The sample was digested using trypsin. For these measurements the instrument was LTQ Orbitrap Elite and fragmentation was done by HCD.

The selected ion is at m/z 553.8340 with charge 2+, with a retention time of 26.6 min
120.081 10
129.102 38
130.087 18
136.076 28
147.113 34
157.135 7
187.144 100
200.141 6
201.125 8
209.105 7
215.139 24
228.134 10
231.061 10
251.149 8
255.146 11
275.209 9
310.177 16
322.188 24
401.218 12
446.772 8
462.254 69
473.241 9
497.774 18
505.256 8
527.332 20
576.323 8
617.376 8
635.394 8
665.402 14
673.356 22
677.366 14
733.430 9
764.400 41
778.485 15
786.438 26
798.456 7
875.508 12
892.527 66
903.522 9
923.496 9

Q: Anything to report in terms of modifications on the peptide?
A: Modifications to report: none.

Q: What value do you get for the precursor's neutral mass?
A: The neutral mass is 1105.653 Da, from (m/z − 1.00728) × 2.

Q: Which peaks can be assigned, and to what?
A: y(1)-H2O+ at 129.102, y(1)-NH3+ at 130.087, imm(Y) at 136.076, y(1)+ at 147.113, a(2)+ at 187.144, int. LN-CO at 200.141, b(2)+ at 215.139, int. LN at 228.134, y(2)+ at 275.209, y(7)++ at 446.772, y(5)+ at 665.402, y(6)+ at 778.485, y(7)-NH3+ at 875.508, y(7)+ at 892.527

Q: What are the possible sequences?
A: TLNLNYIKK (confident)

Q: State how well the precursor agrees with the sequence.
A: theoretical_mz=553.8320; error=+3.5 ppm.

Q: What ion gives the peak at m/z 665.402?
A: That's y(5)+ at m/z 665.402, in other words the last 5 residues (NYIKK), charge 1+.